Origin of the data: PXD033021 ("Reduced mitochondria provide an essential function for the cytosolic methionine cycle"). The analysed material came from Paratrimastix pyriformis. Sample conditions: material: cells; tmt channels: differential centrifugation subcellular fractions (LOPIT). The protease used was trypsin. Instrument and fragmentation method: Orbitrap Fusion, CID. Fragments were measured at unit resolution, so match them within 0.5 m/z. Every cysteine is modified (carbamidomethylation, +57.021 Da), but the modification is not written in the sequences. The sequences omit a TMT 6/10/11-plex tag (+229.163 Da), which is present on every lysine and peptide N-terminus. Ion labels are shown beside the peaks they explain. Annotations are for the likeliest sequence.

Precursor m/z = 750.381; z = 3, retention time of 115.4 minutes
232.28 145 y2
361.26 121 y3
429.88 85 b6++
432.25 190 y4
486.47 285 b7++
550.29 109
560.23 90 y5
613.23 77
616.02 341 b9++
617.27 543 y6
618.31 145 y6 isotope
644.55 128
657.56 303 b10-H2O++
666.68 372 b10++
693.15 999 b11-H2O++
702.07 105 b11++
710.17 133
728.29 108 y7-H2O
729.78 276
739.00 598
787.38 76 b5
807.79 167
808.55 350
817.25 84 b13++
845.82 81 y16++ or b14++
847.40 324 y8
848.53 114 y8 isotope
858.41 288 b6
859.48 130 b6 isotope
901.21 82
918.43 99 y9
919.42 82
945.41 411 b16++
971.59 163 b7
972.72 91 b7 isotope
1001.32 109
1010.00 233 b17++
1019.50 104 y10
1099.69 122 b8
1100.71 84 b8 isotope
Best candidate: IESDLALQMTATEGQAEGR
Match confidence: almost certain
PTMs: only the fixed ones | Theoretical neutral mass: 2248.1208 Da | Matched intensity: 75% | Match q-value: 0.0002 | Protein's organism: Paratrimastix pyriformis | Residues the ladder does not order: I1-L5, T12-E13, G18-R19